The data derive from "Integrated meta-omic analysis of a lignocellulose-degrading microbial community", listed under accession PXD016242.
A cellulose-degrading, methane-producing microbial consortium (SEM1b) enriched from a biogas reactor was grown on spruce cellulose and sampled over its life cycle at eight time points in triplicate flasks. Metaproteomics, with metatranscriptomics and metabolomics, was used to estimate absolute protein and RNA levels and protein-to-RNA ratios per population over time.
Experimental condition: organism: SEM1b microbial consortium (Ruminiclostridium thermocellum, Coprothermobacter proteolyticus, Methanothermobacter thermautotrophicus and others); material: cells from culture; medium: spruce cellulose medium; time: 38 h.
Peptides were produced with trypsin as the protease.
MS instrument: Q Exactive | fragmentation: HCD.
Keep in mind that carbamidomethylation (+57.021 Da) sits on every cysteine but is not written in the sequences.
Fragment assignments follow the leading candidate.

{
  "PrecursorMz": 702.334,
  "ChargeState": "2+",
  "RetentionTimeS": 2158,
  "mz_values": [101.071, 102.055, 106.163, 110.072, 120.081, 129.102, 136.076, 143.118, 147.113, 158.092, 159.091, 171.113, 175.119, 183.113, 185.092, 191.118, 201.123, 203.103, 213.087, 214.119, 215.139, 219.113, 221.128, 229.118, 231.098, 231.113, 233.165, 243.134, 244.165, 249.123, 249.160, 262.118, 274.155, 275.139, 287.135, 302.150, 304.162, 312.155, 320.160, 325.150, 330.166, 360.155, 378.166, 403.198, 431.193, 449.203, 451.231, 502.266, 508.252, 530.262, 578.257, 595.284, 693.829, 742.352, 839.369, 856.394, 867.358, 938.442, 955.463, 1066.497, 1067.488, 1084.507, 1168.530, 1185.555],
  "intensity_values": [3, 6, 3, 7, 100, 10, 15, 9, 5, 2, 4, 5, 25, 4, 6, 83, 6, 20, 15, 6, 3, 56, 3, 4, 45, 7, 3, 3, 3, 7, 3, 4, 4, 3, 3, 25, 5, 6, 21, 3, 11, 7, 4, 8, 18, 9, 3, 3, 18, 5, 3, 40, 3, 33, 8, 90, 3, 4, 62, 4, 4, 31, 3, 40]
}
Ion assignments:
m/z 102.06: imm(E)
m/z 120.08: imm(F)
m/z 158.09: y1-NH3
m/z 175.12: y1
m/z 191.12: a2
m/z 201.12: int. EV-CO
m/z 203.10: int. TE-CO
m/z 213.09: int. TE-H2O
m/z 214.12: int. VN
m/z 219.11: b2
m/z 221.13: int. FT-CO
m/z 229.12: int. EV
m/z 231.10: int. TE
m/z 231.11: int. FT-H2O
m/z 249.12: int. FT
m/z 262.12: int. NF
m/z 287.14: y2-NH3
m/z 302.15: b3-H2O
m/z 304.16: y2
m/z 312.16: int. TEV-H2O
m/z 320.16: b3
m/z 330.17: int. TEV
m/z 360.16: int. FTE-H2O
m/z 378.17: int. FTE
m/z 431.19: b4-H2O
m/z 449.20: b4
m/z 451.23: y3
m/z 508.25: y4
m/z 530.26: b5-H2O
m/z 578.26: y5-NH3
m/z 595.28: y5
m/z 742.35: y6
m/z 839.37: y7-NH3
m/z 856.39: y7
m/z 938.44: y8-NH3
m/z 955.46: y8
m/z 1066.50: y9-H2O
m/z 1067.49: y9-NH3
m/z 1084.51: y9
m/z 1168.53: y10-NH3
m/z 1185.56: y10
Putative peptide: AFTEVNFSGFER (high)
Monoisotopic mass: 1402.6517 Da; Intensity explained: 89%; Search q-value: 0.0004; Protein: 2,3-bisphosphoglycerate-independent phosphoglycerate mutase (gpmI, A3DBQ2); Organism: Acetivibrio thermocellus; Residues the ladder does not order: A1-F2